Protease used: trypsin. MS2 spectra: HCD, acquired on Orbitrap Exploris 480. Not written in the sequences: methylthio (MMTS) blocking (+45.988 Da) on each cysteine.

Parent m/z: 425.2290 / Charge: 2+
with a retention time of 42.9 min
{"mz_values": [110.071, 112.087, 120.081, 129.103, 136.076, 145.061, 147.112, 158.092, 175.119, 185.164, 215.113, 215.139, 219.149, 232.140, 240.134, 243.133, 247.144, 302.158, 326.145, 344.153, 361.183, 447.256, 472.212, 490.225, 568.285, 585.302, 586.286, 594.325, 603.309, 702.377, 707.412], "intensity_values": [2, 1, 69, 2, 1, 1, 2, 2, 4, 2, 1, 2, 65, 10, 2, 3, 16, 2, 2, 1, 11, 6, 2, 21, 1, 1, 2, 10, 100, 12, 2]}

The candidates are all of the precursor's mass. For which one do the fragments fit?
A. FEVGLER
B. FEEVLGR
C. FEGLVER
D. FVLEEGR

D fits best. Matches (b and y ions) = 2 for A, 3 for B, 2 for C and 8 for D.

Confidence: 99%
Peak identities: 112.087 is R-NH3 immonium; 120.081 is F immonium; 158.092 is y1-NH3; 175.119 is y1; 215.113 is y2-NH3; 215.139 is internal LE-CO; 219.149 is a2; 232.140 is y2; 243.133 is internal LE; 247.144 is b2; 302.158 is y5^2; 344.153 is y3-NH3; 361.183 is y3; 472.212 is y4-H2O; 490.225 is y4; 585.302 is y5-H2O; 586.286 is y5-NH3; 603.309 is y5; 702.377 is y6